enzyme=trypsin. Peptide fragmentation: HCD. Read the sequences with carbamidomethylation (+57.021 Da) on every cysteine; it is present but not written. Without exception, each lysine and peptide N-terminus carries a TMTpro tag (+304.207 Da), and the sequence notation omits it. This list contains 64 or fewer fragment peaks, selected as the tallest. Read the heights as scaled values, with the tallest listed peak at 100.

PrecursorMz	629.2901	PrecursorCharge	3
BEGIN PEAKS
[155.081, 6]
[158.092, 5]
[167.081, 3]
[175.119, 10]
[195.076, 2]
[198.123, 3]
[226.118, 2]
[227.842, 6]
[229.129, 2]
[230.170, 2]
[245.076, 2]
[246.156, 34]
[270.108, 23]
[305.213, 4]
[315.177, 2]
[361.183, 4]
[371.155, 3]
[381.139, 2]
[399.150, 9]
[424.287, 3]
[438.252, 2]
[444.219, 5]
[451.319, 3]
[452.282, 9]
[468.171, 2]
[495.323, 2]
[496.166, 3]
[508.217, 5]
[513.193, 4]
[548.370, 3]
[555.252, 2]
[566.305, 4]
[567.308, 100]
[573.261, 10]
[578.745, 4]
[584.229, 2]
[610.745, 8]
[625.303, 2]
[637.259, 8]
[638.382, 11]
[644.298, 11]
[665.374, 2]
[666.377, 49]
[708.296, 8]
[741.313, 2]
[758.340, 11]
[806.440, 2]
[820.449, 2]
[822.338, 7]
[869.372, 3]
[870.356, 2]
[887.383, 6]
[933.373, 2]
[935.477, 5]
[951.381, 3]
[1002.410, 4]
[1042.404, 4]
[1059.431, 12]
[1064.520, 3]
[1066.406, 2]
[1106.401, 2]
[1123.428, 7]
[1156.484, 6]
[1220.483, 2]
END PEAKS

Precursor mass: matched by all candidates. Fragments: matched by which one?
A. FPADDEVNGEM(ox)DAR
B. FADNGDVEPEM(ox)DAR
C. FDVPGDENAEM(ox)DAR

(C)

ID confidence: very high, 99%
Explained peaks: internal PG (155.081), y1-NH3 (158.092), y1 (175.119), y2-NH3 (229.129), internal DE (245.076), y2 (246.156), internal PGD (270.108), tag ion (305.213), y3 (361.183), internal PGDE (399.150), a1 (424.287), y4-CH4SO (444.219), b1 (452.282), y4 (508.217), internal PGDEN (513.193), b2 (567.308), y5-CH4SO (573.261), y11-CH4SO++ (578.745), internal PGDENA (584.229), y11++ (610.745), y5 (637.259), a3 (638.382), y6-CH4SO (644.298), b3 (666.377), y6 (708.296), y7-CH4SO (758.340), b5 (820.449), y7 (822.338), y8-CH4SO (887.383), y8-H2O (933.373), b6 (935.477), y8 (951.381), y9-CH4SO (1002.410), y10-CH4SO (1059.431), b7 (1064.520), y9 (1066.406), y10-NH3 (1106.401), y10 (1123.428), y11-CH4SO (1156.484), y11 (1220.483)